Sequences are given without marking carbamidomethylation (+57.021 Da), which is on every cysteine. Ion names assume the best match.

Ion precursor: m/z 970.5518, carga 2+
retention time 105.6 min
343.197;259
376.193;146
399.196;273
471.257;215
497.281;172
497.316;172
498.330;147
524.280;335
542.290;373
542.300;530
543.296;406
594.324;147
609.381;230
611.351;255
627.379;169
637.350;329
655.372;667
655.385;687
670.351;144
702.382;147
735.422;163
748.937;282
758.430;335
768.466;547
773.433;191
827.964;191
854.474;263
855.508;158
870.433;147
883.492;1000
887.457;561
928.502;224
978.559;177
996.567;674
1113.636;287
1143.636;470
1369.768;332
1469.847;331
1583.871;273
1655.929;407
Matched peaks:
| m/z | ion |
|---|---|
| 343.197 | b4 |
| 471.257 | b5 |
| 542.290 | b6 |
| 655.372 | b7 |
| 768.466 | b8 |
| 883.492 | b9 |
| 996.567 | b10 |
| 1143.636 | b11 |
| 1469.847 | b14 |
| 1583.871 | b15 |
| 524.280 | b6-H2O |
| 978.559 | b10-H2O |
| 627.379 | a7 |
| 399.196 | internal NVNA |
Plausible peptides: {"SAIAQALLDLFLNVNAVPA": 0.99}
Calculated monoisotopic mass: 1939.0779 Da | Bond coverage: 10 of 18 | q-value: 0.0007 | Specificity: one end was not made by the enzyme | Order taken from the database: S1-A4, L12-V14, A16-A19

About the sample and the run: The proteins were cleaved with trypsin. Spectrometer: timsTOF HT.